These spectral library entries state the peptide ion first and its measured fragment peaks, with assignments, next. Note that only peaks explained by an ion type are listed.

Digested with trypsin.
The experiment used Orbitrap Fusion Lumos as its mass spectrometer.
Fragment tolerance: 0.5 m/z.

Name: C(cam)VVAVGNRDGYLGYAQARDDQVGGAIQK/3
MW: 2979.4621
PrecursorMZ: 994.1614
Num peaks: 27
232.19 82 a2
257.19 64 y2-H2O
258.13 117 y2-NH3
260.14 76 b2
275.24 76 y2
359.28 49 b3
388.37 47 y3
430.28 52 b4
573.47 68 y6
800.60 54 y8
971.58 176 b9
1005.72 90 y19(2+)
1033.39 157 b19(2+)
1091.37 453 b20(2+)
1132.38 94 y21-H2O(2+) or y21-NH3(2+)
1155.24 250 b21(2+)
1204.87 207 b22(2+)
1218.43 112 y23-NH3(2+)
1226.85 100 y23(2+)
1233.37 155 b23(2+)
1261.91 336 b24(2+)
1297.41 999 b25(2+)
1311.95 154 y25(2+)
1353.97 919 b26(2+)
1361.57 260 b13
1417.97 542 b27(2+)
1595.74 38 b15
Confidence: very strong

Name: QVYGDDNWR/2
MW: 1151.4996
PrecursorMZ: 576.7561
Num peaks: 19
175.15 32 y1
200.20 129 a2
210.14 54 b2-H2O
228.19 47 b2
361.33 27 y2
373.27 32 b3-H2O
463.42 124 y7(2+)
475.36 114 y3
476.52 40 y3 iso1
545.27 46 b5-H2O
567.80 523 p-H2O(2+)
590.35 157 y4
660.27 33 b6-H2O
705.34 150 y5
744.34 50 y6-H2O
762.35 600 y6
908.46 41 y7-NH3
925.39 999 y7
1024.50 72 y8
Confidence: very strong

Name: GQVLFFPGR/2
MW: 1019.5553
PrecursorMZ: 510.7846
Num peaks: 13
169.15 81 b2-NH3
175.16 27 y1
186.14 315 b2
268.19 30 b3-NH3
285.20 227 b3
329.25 128 y3
381.26 34 b4-NH3
398.28 55 b4
476.29 302 y4
545.43 22 b5
623.36 808 y5
736.45 999 y6
835.54 636 y7
Confidence: very strong

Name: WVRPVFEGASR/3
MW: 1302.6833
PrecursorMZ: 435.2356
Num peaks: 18
157.13 66 y1-H2O
175.15 74 y1
258.25 56 a2
262.26 45 y2
333.29 41 y3
390.29 418 y4
429.60 168 p-H2O(3+)
431.80 36 y8(2+)
442.39 45 b3
510.00 299 y9(2+)
519.35 321 y5
539.47 45 b4
550.55 139 y10-H2O(2+)
559.55 999 y10(2+)
638.44 312 b5
666.36 145 y6
785.47 191 b6
862.46 191 y8
Confidence: very strong

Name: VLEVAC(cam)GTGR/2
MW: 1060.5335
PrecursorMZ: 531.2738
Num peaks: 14
185.12 216 a2
213.12 174 b2
275.68 22 y5(2+)
342.27 170 b3
390.31 103 y4
413.24 42 a4
441.31 46 b4
550.27 218 y5
604.37 20 y6-NH3
621.30 571 y6
720.36 454 y7
831.47 51 y8-H2O
849.39 999 y8
962.56 144 y9
Confidence: very strong